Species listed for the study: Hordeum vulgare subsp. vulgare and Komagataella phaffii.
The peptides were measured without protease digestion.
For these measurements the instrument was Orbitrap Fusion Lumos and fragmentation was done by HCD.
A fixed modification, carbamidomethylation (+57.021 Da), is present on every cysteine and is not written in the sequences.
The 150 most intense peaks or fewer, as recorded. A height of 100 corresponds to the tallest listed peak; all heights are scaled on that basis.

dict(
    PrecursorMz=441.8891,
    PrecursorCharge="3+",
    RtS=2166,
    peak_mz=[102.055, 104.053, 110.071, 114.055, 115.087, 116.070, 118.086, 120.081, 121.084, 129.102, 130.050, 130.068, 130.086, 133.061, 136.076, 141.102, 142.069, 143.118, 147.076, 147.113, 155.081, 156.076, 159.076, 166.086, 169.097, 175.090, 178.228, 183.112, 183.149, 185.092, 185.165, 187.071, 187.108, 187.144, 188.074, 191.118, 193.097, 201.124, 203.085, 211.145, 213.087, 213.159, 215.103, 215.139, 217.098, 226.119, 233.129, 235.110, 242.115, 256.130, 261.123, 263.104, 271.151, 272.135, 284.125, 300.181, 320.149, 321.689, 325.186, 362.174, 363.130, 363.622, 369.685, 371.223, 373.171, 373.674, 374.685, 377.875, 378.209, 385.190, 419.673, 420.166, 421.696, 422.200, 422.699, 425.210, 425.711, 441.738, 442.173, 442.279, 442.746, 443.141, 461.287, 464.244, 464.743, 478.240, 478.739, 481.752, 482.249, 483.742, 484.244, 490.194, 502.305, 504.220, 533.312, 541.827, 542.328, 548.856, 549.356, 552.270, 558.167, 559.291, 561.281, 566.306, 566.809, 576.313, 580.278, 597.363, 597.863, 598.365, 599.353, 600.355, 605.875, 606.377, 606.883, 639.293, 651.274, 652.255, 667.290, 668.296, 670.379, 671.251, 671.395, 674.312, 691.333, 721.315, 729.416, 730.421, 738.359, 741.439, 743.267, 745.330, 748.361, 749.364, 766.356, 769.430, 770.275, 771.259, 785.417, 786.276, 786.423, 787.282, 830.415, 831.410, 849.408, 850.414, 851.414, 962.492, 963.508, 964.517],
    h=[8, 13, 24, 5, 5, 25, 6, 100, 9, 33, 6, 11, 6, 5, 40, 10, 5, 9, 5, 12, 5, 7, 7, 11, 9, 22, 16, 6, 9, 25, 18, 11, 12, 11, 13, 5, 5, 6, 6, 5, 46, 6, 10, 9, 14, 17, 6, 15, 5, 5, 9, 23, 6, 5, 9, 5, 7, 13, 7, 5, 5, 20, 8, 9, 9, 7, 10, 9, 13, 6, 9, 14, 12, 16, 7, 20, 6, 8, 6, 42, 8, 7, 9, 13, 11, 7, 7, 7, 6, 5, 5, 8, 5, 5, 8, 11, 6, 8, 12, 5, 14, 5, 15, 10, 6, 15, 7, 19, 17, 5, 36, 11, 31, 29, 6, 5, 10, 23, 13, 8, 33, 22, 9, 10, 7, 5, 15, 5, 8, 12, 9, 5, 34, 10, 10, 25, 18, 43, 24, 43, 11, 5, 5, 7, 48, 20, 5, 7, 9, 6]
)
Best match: FDVITGDDGRTK - very strong
Mods: none; Error: -0.9 ppm; Backbone bonds with an ion: 8 of 11; Neutral mass: 1322.645 Da; Residues whose order the peaks leave open: F1-D2, G9-T11
Assignments:
- y2-NH3 2+, 116.070
- immonium F, 120.081
- immonium F iso1, 121.084
- y1-H2O, 129.102
- y1-NH3, 130.086
- y1, 147.113
- a2, 235.110
- b2, 263.104
- b3, 362.174
- y7 2+, 374.685
- y8 2+, 425.210
- y8 2+ iso1, 425.711
- y4, 461.287
- y9 2+, 481.752
- y9 2+ iso1, 482.249
- y5-NH3, 559.291
- b5, 576.313
- b11-H2O 2+, 580.278
- y6-NH3, 674.312
- y6, 691.333
- b7, 748.361
- b7 iso1, 749.364
- y8-H2O, 831.410
- y8, 849.408
- y8 iso1, 850.414
- y8 iso2, 851.414
- y9, 962.492